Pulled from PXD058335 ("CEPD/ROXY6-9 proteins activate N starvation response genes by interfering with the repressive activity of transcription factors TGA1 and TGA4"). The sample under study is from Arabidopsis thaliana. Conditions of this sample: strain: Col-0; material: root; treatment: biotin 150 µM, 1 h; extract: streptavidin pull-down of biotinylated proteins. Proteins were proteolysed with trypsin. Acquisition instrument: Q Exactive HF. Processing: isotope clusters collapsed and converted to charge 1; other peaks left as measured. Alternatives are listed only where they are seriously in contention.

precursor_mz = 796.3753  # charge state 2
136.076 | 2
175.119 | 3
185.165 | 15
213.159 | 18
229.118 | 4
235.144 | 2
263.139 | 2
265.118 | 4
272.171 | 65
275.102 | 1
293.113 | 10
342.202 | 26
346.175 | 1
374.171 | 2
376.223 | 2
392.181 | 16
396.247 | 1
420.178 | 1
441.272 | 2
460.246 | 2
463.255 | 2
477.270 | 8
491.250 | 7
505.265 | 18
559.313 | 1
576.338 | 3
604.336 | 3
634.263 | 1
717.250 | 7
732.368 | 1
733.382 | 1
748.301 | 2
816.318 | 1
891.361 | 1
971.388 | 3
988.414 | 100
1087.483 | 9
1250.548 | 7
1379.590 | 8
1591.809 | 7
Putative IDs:
- IVEYVPE(+14.02)NSC(+57.02)DPR | 90%
Modified residues: methylation on E7 and carbamidomethylation on C10
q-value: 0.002
Neutral mass: 1590.736 Da
Order taken from the database: I1-V2, S9-D11
Labelled peaks: 175.119 -> y1 +R | 272.171 -> y2 +P | 634.263 -> y5 +SC(+57.02)D | 748.301 -> y6 +N | 891.361 -> y7 +E(+14.02) | 988.414 -> y8 +P | 1087.483 -> y9 +V | 1250.548 -> y10 +Y | 1379.590 -> y11 +E | 213.159 -> b2 +IV | 342.202 -> b3 +E | 505.265 -> b4 +Y | 604.336 -> b5 +V | 971.388 -> y8-NH3 | 185.165 -> a2 | 477.270 -> a4 | 576.338 -> a5 | 229.118 -> int. VE | 235.144 -> int. YV-CO | 263.139 -> int. YV | 265.118 -> int. EY-CO | 275.102 -> int. EY-H2O | 293.113 -> int. EY | 374.171 -> int. VEY-H2O | 392.181 -> int. VEY | 491.250 -> int. VEYV | 717.250 -> int. PE(+14.02)NSC(+57.02)D | 136.076 -> immonium Y